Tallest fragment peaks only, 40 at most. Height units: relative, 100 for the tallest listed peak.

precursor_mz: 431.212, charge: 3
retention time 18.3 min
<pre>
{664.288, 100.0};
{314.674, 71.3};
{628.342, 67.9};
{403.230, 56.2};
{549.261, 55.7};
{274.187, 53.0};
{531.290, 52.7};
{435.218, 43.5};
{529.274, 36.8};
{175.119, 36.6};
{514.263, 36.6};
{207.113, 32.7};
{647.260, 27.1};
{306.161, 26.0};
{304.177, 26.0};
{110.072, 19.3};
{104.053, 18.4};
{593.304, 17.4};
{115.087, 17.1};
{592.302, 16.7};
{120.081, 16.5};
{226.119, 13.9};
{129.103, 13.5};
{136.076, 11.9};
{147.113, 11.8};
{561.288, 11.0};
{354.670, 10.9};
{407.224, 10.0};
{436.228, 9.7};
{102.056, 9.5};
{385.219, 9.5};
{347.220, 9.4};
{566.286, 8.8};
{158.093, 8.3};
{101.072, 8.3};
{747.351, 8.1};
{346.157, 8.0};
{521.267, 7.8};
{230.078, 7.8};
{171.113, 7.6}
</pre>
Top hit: RFMNDPQEVR [confident]
Bond coverage: 8 of 9 | Protein: ATP-dependent RNA helicase DeaD (deaD, A0A6L9JST2) | Measured neutral mass: 1290.614 Da | Residues whose order the peaks leave open: R1-F2
Explained peaks:
  175.119 y1
  274.187 y2
  403.230 y3
  531.290 y4
  628.342 y5
  314.674 y5^2+
  304.177 b2
  435.218 b3
  549.261 b4
  664.288 b5
  158.093 y1-NH3
  385.219 y3-H2O
  514.263 y4-NH3
  306.161 y5-NH3^2+
  647.260 b5-NH3
  407.224 a3
  521.267 a4
  226.119 internal PQ
  230.078 internal ND
  101.072 imm(Q)
  102.056 imm(E)
  104.053 imm(M)
  120.081 imm(F)
  436.228 b3 13C

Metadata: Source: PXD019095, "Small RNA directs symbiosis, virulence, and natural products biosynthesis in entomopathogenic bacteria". Taxonomy: Photorhabdus laumondii. For digestion, trypsin was used. Instrument of acquisition: Q Exactive.